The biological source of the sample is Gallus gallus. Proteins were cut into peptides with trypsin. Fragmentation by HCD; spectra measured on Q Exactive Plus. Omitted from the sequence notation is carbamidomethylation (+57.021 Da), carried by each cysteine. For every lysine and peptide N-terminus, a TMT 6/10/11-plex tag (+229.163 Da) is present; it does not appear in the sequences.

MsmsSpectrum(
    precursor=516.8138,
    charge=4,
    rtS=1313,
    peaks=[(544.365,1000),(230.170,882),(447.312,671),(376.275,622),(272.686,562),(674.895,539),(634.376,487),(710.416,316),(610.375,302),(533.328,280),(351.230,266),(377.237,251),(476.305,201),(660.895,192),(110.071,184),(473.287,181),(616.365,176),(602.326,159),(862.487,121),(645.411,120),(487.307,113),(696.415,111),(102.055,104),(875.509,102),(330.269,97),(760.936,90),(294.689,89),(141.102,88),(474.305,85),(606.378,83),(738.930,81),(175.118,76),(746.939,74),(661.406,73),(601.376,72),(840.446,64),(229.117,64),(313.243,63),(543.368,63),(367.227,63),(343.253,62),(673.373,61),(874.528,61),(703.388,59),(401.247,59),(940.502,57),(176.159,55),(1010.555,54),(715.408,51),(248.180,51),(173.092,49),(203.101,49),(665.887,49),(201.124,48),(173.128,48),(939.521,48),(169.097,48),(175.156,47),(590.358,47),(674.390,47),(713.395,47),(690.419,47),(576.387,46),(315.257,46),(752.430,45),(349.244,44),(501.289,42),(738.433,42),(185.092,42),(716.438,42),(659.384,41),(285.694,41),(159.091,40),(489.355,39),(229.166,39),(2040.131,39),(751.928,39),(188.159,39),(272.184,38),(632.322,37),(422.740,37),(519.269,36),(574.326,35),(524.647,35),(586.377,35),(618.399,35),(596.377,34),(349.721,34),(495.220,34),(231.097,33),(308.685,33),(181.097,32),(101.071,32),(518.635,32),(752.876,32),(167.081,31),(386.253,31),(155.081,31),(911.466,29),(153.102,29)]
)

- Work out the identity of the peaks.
  376.275: y1 +K, 447.312: y2 +A, 544.365: y3 +P, 272.686: y3++, 645.411: y4 +T, 659.384: y8++, 377.237: b1 +F, 476.305: b2 +V, 533.328: b3 +G, 634.376: b4 +T, 862.487: b6 +ID, 610.375: b7++ +K, 674.895: b8++ +E, 710.416: b9++ +A, 760.936: b10++ +T, 349.721: y5-H2O++, 616.365: b4-H2O, 665.887: b8-H2O++, 751.928: b10-H2O++, 752.430: b10-NH3++, 349.244: a1, 606.378: a4, 141.102: internal PA-CO, 155.081: internal AT-H2O, 169.097: internal PA, 173.092: internal AT, 201.124: internal ID-CO, 229.117: internal ID, 487.307: internal KE, 586.377: internal IDK, 673.373: internal DKEA, 102.055: immonium E, 230.170: intact tag

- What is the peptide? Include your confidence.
  FVGTIDKEATPAK (near certain)

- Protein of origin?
  Cold shock domain-containing protein E1 (CSDE1, A0A8V0ZY56), residues 428 to 440; it is shared, with other genes numbering 1.

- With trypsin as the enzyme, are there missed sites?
  Count: 1. Location: after K7.

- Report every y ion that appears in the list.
  y1, y2, y3, y4 and y8.